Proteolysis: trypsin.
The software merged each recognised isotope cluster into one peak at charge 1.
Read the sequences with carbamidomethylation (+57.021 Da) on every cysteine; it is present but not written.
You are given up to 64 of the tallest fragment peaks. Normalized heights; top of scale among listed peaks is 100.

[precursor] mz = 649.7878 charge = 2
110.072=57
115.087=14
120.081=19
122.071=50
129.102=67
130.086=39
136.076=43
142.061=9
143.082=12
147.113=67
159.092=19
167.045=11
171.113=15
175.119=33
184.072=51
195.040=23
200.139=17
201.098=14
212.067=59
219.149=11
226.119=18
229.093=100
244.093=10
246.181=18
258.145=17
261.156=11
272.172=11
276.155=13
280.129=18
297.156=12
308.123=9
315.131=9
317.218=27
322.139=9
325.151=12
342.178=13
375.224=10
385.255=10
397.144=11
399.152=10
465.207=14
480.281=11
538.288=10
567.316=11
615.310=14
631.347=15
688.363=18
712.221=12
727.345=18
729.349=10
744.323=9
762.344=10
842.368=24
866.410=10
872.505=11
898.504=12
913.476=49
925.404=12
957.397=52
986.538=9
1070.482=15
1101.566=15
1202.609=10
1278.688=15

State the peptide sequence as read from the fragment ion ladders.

The precursor ion (m/z 649.7878, charge 2+) has a neutral mass of 1297.561 Da.

y series from the C-terminal end, starting value H2O + H+ (19.018):
y1 147.113: +128.095 = K
y2 246.181: +99.068 = V
y3 317.218: +71.037 = A
y4 480.281: +163.063 = Y
y5 567.316: +87.035 = S
y6 727.345: +160.029 = C(+57.02)
y7 842.368: +115.023 = D
y8 957.397: +115.029 = D
y9 1070.482: +113.085 = L/I
MH+ - last y ion: 228.09 = a gap (could be M + P, or N + N, in either order)

The b series is read from the N-terminus and starts from a proton (1.007):
b2 229.093: +228.086 = a gap (could be M + P, or N + N, in either order)
b3 342.178: +113.085 = L/I

These steps get as far as [228.086]LDDCSYAVK, leaving the gaps open. Read L as L or I.

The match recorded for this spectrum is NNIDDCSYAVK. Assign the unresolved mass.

NN accounts for the 228.086 gap (calc. 228.086).
The whole peptide comes to 1297.561 Da, against 1297.561 measured.

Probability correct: 0.99
Fragment matches: 229.093 b2+ | 129.102 y1-H2O+ | 147.113 y1+ | 212.067 b2-NH3+ | 957.397 y8+ | 136.076 imm(Y) | 130.086 y1-NH3+ | 317.218 y3+ | 842.368 y7+ | 727.345 y6+ | 246.181 y2+ | 1070.482 y9+ | 201.098 a2+ | 342.178 b3+ | 325.151 b3-NH3+ | 480.281 y4+ | 567.316 y5+ | 322.139 internal SYA